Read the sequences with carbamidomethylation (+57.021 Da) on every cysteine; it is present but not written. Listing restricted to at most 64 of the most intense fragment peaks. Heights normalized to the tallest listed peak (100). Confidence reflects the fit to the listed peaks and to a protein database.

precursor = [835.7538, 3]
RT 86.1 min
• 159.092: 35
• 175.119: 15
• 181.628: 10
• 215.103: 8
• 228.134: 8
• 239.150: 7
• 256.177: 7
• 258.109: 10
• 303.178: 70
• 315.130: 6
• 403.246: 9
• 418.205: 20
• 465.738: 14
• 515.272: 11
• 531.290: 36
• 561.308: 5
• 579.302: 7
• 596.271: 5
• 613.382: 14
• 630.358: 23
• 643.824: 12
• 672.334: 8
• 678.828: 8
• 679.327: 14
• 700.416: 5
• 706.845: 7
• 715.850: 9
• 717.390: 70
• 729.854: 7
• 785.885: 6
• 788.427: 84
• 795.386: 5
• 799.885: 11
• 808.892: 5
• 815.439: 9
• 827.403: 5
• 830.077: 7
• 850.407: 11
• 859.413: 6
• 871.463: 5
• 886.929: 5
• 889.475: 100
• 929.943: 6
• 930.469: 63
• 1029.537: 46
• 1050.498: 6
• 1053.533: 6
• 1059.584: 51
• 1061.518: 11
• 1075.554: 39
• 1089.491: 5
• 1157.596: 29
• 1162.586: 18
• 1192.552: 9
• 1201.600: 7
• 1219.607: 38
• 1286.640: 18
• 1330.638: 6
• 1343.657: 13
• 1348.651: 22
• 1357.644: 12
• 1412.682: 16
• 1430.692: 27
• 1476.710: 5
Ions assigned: 889.475: y(8) | 788.427: y(7) | 303.178: y(2) | 717.390: y(6) | 930.469: b(8) | 1029.537: b(9) | 1075.554: y(9) | 1219.607: y(11) | 531.290: y(4) | 159.092: imm. W | 1157.596: b(10) | 1430.692: b(13) | 630.358: y(5) | 1348.651: y(12) | 418.205: y(3) | 1286.640: b(11) | 1162.586: y(10) | 1412.682: b(13)-H2O | 175.119: y(1) | 465.738: b(8)++ | 613.382: b(5) | 1343.657: b(12) | 643.824: b(11)++ | 799.885: b(14)-H2O++ | 850.407: b(15)-H2O++ | 515.272: b(9)++ | 258.109: internal QE | 403.246: b(3) | 715.850: b(13)++ | 815.439: b(7) | 672.334: b(12)++ | 215.103: internal DV | 228.134: internal VQ | 256.177: b(2) | 830.077: precursor-NH3+++ | 579.302: b(10)++ | 706.845: b(13)-H2O++ | 729.854: y(13)-H2O++ | 239.150: b(2)-NH3 | 1201.600: y(11)-H2O | 1330.638: y(12)-H2O | 929.943: b(17)-NH3++ | 859.413: b(15)++ | 315.130: internal QEG | 700.416: b(6) | 871.463: y(8)-H2O | 808.892: b(14)++ | 1476.710: y(13)
Peptide call: VRFPLSDDVQEGSWTASVLDQR
Chance of being right: 0.99
Other candidates: none in contention
Modifications: none
Elemental formula: C109H169N31O37
Monoisotopic mass: 2504.2296 Da
Precursor error: +4.0 ppm
Intensity explained: 86%
Precursor neutral mass: 2504.240 Da

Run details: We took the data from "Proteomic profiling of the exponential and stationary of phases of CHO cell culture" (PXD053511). Taxon: Cricetulus griseus. The sample: strain: CHO-K1GS (non-antibody producing); material: cell pellet; medium: CD FortiCHO with 4 mM L-glutamine; treatment: cycloheximide before harvest; dose: 100 µg/ml for 5 min; time: 96 h (exponential phase). Proteins were proteolysed with trypsin. Setup: Orbitrap Eclipse, HCD.